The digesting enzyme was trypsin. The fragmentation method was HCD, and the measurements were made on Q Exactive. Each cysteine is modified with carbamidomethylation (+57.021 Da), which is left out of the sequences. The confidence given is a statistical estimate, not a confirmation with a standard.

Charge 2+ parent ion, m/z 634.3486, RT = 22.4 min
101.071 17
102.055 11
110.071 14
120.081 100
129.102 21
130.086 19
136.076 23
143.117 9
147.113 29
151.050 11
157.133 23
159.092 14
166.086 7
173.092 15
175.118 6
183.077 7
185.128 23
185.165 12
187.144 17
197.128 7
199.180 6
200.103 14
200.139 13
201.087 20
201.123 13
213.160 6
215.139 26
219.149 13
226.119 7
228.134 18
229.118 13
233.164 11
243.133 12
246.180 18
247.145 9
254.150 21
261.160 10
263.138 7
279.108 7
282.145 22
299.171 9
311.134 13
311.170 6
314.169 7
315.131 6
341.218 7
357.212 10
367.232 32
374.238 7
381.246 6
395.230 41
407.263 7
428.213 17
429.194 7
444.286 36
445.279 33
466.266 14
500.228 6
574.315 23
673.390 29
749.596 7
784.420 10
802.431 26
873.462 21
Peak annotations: 147.113: y1 +K, 246.180: y2 +V, 374.238: y3 +Q, 445.279: y4 +A, 574.315: y5 +E, 673.390: y6 +V, 802.431: y7 +E, 873.462: y8 +A, 183.077: b2 +[Gln->pyro-Glu]-QA, 282.145: b3 +V, 395.230: b4 +L, 466.266: b5 +A, 129.102: y1-H2O, 130.086: y1-NH3, 357.212: y3-NH3, 784.420: y7-H2O, 254.150: a3, 367.232: a4, 299.171: internal AQV, 314.169: internal LAE, 428.213: internal VEAQ, 101.071: imm Q, 102.055: imm E
Possible peptides: {"[Gln->pyro-Glu]-QAVLAEVEAQVK": "secure"}
Molecular formula: C56H94N14O19
Theoretical neutral mass: 1266.6820 Da
Intensity explained: 43%